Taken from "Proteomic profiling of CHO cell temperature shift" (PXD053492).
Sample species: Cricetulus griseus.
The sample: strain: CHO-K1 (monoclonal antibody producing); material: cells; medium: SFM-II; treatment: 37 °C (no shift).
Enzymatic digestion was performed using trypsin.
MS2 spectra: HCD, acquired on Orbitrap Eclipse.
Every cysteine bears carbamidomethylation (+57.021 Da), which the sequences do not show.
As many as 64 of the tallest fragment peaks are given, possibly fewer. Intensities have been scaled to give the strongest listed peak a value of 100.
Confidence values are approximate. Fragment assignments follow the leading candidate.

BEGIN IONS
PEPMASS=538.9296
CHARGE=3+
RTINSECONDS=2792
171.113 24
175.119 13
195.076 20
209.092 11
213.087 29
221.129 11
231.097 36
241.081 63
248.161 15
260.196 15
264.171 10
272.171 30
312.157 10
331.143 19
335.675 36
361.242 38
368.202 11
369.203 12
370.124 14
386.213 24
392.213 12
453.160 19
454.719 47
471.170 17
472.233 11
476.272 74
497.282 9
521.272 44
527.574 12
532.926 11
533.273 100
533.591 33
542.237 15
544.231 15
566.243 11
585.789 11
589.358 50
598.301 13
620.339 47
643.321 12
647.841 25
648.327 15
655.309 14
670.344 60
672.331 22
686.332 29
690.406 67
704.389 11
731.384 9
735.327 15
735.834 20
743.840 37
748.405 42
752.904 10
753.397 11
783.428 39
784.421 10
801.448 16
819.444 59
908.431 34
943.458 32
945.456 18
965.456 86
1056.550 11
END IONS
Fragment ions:
  670.344 y5
  783.428 y6
  743.840 y12(2+)
  335.675 y5(2+)
  943.458 y7
  272.171 y2
  686.332 y11(2+)
  386.213 y3
  672.331 b6
  735.834 y12-NH3(2+) 13C
  945.456 b8
  735.327 y12-NH3(2+)
  655.309 b6-NH3
  175.119 y1
  392.213 y6(2+)
  472.233 y7(2+)
  1056.550 y8
  532.926 p-H2O(3+)
  585.789 y9(2+)
  368.202 y3-H2O
Leading candidate: KDSNNLCLHFNPR - confident, 99%
Modified residues: only the fixed ones
Chemical formula: C68H107N23O21S
Calculated monoisotopic mass: 1613.7733 Da
Mass error: -3.9 ppm
Bond coverage: 10 of 12
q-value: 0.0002
From protein: Galectin-1 (LGALS1, P48538)
Residues: 37-49
Protein's organism: Cricetulus griseus
Cleavage: one end was not made by the enzyme